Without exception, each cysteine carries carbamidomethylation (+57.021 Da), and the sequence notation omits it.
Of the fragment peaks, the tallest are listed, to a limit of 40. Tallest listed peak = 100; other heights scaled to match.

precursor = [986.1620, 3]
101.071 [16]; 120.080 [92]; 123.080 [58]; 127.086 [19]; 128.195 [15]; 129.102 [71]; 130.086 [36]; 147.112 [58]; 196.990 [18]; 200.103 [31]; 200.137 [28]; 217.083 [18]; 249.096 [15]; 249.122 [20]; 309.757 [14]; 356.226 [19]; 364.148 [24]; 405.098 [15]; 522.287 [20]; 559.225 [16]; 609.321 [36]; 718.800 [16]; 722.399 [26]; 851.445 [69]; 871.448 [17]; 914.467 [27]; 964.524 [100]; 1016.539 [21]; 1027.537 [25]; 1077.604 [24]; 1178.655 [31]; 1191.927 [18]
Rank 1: none found
Observed mass: 2955.464 Da

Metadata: The biological material was derived from Streptomyces coelicolor A3(2). Conditions of this sample: strain: A3(2); material: 70S ribosome fraction; genotype: wblC deletion mutant; treatment: tetracycline; dose: 0.25 µg/ml; time: 2 h. Proteolytic enzyme: trypsin. The instrument in this experiment was Q Exactive; ions were fragmented by HCD.